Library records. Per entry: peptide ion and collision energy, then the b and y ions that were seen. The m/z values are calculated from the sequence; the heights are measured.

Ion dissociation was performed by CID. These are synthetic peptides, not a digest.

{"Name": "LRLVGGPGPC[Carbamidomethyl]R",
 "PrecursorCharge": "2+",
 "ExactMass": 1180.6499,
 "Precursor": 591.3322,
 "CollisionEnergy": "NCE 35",
 "mzs": [175.12,270.19,293.64,298.70,322.15,335.15,350.66,375.73,383.28,400.20,424.26,432.20,456.74,482.34,489.22,504.28,534.79,539.37,586.28,596.39,643.30,693.44,700.32,750.46,799.39,847.51,912.47,1007.55],
 "intensities": [0.070,0.260,0.010,0.010,0.010,0.020,0.030,0.020,0.100,0.020,0.030,0.090,0.020,0.300,0.070,0.040,0.160,0.210,0.180,0.170,0.290,0.090,0.910,0.550,0.550,0.030,1.000,0.230],
 "annotation": ["y1","b2","y5(2+)","b6(2+)","y6(2+)","y2","y7(2+)","b8(2+)","b3","y8(2+)","b9(2+)","y3","y9(2+)","b4","y4","b10(2+)","y10(2+)","b5","y5","b6","y6","b7","y7","b8","y8","b9","y9","b10"]}

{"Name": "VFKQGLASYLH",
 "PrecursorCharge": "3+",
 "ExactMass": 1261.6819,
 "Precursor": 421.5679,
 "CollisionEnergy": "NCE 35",
 "mzs": [156.08,216.62,247.14,260.13,269.16,295.65,337.21,372.72,375.24,432.22,444.73,503.30,508.78,519.26,554.31,560.32,582.31,590.29,673.40,703.38,744.44,888.46],
 "intensities": [0.070,0.010,0.150,0.060,0.040,0.130,0.130,0.070,0.010,0.090,0.020,0.020,1.000,0.350,0.030,0.020,0.630,0.400,0.080,0.010,0.020,0.020],
 "annotation": ["y1","y3(2+)","b2","y4(2+)","y2","y5(2+)","b6(2+)","b7(2+)","b3","y3","y8(2+)","b4","y9(2+)","y4","b10(2+)","b5","y10(2+)","y5","b6","y6","b7","y8"]}

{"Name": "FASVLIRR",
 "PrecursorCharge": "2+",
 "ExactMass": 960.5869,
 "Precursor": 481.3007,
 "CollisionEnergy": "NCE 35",
 "mzs": [175.12,219.11,279.20,306.14,328.73,331.22,372.25,394.24,405.21,407.77,444.30,518.30,557.39,631.38,656.46,743.49,787.48,814.53],
 "intensities": [0.802,0.494,0.143,0.286,0.165,0.121,0.835,0.044,0.055,0.385,0.396,0.088,0.450,0.033,0.154,0.231,1.000,0.044],
 "annotation": ["y1","b2","y4(2+)","b3","y5(2+)","y2","y6(2+)","b7(2+)","b4","y7(2+)","y3","b5","y4","b6","y5","y6","b7","y7"]}